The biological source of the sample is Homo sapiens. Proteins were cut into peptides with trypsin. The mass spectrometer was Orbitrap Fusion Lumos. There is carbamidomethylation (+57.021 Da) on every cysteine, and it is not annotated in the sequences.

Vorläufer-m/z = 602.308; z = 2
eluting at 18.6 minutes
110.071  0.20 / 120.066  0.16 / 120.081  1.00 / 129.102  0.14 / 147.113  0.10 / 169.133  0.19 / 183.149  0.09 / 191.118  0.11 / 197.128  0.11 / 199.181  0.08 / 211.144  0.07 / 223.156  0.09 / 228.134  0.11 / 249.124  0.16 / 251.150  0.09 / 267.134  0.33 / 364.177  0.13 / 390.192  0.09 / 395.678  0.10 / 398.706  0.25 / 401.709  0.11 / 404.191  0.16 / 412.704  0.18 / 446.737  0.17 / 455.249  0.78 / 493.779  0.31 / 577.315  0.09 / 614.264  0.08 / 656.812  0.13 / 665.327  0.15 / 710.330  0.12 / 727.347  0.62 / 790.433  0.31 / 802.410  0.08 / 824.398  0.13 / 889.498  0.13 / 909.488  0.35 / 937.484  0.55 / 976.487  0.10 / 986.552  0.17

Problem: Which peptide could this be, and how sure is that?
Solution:
#1 LNNDRNPLFT (prob. 98%)

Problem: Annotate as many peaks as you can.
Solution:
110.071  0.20 none / 120.066  0.16 y(1) / 120.081  1.00 imm F / 129.102  0.14 none / 147.113  0.10 none / 169.133  0.19 none / 183.149  0.09 internal-PL-CO / 191.118  0.11 none / 197.128  0.11 none / 199.181  0.08 none / 211.144  0.07 internal-PL / 223.156  0.09 none / 228.134  0.11 b(2) / 249.124  0.16 y(2)-H2O / 251.150  0.09 none / 267.134  0.33 y(2) / 364.177  0.13 b(6)²⁺ / 390.192  0.09 none / 395.678  0.10 none / 398.706  0.25 none / 401.709  0.11 none / 404.191  0.16 b(7)-NH3²⁺ / 412.704  0.18 b(7)²⁺ / 446.737  0.17 none / 455.249  0.78 none / 493.779  0.31 none / 577.315  0.09 none / 614.264  0.08 none / 656.812  0.13 none / 665.327  0.15 none / 710.330  0.12 none / 727.347  0.62 b(6) / 790.433  0.31 none / 802.410  0.08 none / 824.398  0.13 b(7) / 889.498  0.13 none / 909.488  0.35 a(8) / 937.484  0.55 b(8) / 976.487  0.10 y(8) / 986.552  0.17 none

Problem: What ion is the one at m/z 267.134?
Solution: m/z 267.134 is assigned as y(2), that is, the last 2 residues (FT), charge 1+.